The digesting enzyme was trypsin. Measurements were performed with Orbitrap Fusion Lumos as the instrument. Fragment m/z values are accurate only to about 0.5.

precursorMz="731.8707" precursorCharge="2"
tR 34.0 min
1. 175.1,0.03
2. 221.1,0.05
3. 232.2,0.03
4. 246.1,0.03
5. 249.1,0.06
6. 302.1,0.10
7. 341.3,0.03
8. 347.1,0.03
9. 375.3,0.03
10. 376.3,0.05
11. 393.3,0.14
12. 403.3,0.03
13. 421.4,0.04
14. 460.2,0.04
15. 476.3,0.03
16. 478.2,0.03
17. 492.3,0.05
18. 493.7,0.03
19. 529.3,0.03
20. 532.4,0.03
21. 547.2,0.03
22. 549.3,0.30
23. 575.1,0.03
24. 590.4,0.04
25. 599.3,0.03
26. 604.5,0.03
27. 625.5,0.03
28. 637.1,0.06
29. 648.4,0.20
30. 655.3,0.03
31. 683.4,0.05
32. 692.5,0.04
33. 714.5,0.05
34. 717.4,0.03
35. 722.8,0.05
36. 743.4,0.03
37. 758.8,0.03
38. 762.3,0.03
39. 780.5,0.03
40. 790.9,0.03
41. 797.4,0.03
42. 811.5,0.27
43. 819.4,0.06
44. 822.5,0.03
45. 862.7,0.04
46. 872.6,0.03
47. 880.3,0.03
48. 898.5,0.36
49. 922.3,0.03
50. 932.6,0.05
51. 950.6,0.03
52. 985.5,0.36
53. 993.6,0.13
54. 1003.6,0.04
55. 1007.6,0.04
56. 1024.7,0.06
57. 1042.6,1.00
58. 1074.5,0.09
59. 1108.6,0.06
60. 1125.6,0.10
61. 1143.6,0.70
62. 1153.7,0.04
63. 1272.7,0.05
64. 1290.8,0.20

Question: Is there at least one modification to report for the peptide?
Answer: No.

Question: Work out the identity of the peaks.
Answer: 175.1 (y1 +R), 246.1 (y2 +A), 393.3 (y3 +F), 492.3 (y4 +V), 549.3 (y5 +G), 648.4 (y6 +V), 811.5 (y7 +Y), 898.5 (y8 +S), 985.5 (y9 +S), 1042.6 (y10 +G), 1143.6 (y11 +T), 1290.8 (y12 +F), 478.2 (b5), 375.3 (y3-H2O), 376.3 (y3-NH3), 532.4 (y5-NH3), 1125.6 (y11-H2O), 1272.7 (y12-H2O), 302.1 (b3-H2O), 403.3 (b4-H2O), 460.2 (b5-H2O), 547.2 (b6-H2O), 797.4 (b8-H2O)

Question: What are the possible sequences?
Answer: ATFTGSSYVGVFAR (near certain, 99%)

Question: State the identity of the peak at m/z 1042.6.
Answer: Peak m/z 1042.6 -> y10: the last 10 residues (GSSYVGVFAR), charge 1+.

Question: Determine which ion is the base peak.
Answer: The ion at m/z 1042.6 is y10, corresponding to the last 10 residues (GSSYVGVFAR), charge 1+.

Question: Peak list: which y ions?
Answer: y1, y2, y3, y4, y5, y6, y7, y8, y9, y10, y11 and y12.

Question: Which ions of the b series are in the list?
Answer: b5.